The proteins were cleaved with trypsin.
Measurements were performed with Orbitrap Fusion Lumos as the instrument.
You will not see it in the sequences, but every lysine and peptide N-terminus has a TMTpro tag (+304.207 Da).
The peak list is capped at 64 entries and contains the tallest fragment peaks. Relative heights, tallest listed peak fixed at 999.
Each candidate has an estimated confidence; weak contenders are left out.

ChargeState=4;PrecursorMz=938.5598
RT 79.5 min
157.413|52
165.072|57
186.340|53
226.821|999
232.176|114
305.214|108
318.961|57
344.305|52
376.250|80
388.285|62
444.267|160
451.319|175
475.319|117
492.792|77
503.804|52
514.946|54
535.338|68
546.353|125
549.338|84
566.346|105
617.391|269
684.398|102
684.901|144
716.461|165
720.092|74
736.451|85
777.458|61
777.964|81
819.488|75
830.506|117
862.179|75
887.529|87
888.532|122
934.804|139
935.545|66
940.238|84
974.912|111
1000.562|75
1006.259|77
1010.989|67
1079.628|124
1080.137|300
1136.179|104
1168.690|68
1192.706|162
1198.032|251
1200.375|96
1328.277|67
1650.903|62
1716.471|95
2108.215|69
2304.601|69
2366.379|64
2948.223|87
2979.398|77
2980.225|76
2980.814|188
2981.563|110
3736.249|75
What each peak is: 451.319 -> y1, 566.346 -> y2, 736.451 -> y4, 935.545 -> y6, 777.458 -> y9++, 1079.628 -> y12++, 720.092 -> y12+++, 1136.179 -> y13++, 1192.706 -> y14++, 376.250 -> b1, 475.319 -> b2, 546.353 -> b3, 617.391 -> b4, 716.461 -> b5, 830.506 -> b6, 887.529 -> b7, 1168.690 -> b10, 305.214 -> tag ion, 777.964 -> y9++ 13C, 1080.137 -> y12++ 13C
Matches:
- AVAAVNGPIAQALIGKDAKDQAGIDK (low, 50%)
- AVAAVNGPIAQAILGKDAKDQAGIDK (low, 50%)
Mass alone cannot separate the I and L versions.
Measured neutral mass: 3750.210 Da